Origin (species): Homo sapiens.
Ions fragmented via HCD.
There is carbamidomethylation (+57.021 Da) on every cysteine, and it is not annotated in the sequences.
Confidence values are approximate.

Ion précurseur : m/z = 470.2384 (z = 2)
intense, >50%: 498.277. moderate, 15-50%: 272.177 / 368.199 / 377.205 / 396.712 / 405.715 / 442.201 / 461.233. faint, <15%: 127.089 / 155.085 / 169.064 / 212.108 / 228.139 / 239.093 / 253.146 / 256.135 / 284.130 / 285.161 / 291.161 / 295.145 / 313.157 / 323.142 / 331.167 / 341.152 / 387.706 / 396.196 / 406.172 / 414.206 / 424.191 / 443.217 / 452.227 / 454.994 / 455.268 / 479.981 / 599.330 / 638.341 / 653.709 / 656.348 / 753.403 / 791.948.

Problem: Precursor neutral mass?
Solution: A neutral mass of 938.462 Da follows from (m/z − 1.00728) × 2.

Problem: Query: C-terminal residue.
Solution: R (arginine).

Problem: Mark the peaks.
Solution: int. PG-CO 127.09, int. PG 155.09, int. PGT 256.14, y2 272.18, y5-H2O++ 291.16, y7-H2O++ 368.20, y7++ 377.21, y4 498.28, y5 599.33, y6-H2O 638.34, y6 656.35, y7 753.40

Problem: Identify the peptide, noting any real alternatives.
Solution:
- WPGTEPPR (prob. 90%)

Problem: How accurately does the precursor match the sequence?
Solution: Error +1.3 ppm vs. calculated m/z 470.2378.

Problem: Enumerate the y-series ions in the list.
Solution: y2, y4, y5, y6 and y7.

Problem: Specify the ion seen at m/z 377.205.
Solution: m/z 377.205 is identified as y7++, representing the last 7 residues (PGTEPPR), charge 2+.